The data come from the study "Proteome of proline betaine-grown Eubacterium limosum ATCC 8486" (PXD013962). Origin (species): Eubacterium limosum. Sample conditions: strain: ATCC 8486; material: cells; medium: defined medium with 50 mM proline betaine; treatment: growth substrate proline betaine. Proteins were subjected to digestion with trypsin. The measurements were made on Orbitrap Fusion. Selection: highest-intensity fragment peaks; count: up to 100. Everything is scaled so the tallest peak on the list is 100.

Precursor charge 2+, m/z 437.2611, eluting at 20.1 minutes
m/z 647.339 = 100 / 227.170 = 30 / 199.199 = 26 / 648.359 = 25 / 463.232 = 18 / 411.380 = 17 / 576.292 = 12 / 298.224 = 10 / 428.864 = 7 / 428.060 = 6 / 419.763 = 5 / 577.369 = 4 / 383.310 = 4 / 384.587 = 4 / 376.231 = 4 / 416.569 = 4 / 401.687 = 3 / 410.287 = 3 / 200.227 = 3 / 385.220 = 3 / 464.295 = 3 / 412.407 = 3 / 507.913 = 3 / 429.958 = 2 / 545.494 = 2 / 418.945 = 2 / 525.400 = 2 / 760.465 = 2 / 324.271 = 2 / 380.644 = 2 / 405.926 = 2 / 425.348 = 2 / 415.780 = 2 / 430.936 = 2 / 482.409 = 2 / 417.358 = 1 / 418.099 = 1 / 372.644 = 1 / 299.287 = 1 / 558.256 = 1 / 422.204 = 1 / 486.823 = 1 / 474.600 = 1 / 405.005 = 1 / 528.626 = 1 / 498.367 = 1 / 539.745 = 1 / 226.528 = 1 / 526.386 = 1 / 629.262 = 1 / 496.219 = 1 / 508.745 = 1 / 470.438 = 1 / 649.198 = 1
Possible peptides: {"IIAISNSR": "90%"}
Chemical formula: C37H68N12O12 | Precursor error: -0.4 ppm | Source protein: Glutamate dehydrogenase (B2M23_12815, A0AAC9QVE4) | Protein positions: 236-243 | Species: Eubacterium limosum
Annotated peaks: 227.170 b2; 298.224 b3; 463.232 y4; 576.292 y5; 647.339 y6